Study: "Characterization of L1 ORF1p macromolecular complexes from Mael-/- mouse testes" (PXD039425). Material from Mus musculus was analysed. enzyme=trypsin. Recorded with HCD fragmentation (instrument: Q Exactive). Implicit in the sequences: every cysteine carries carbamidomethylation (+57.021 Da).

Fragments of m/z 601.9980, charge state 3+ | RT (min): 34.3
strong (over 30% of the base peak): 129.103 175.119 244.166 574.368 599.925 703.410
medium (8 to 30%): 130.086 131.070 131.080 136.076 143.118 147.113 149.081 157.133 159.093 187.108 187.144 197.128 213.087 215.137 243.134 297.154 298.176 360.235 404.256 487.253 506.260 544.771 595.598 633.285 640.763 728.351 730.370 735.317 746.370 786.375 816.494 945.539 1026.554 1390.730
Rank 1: KTQSEATLEIETLGKR, 90%
Mods: none; Formula: C76H134N22O28; Matched intensity: 27%; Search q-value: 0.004; Measured neutral mass: 1802.972 Da; Residues the ladder does not order: K1-T7, T12-L13, G14-K15
What each peak is: 175.119 -> y1; 360.235 -> y3; 574.368 -> y5; 703.410 -> y6; 816.494 -> y7; 945.539 -> y8; 746.370 -> b7; 728.351 -> b7-H2O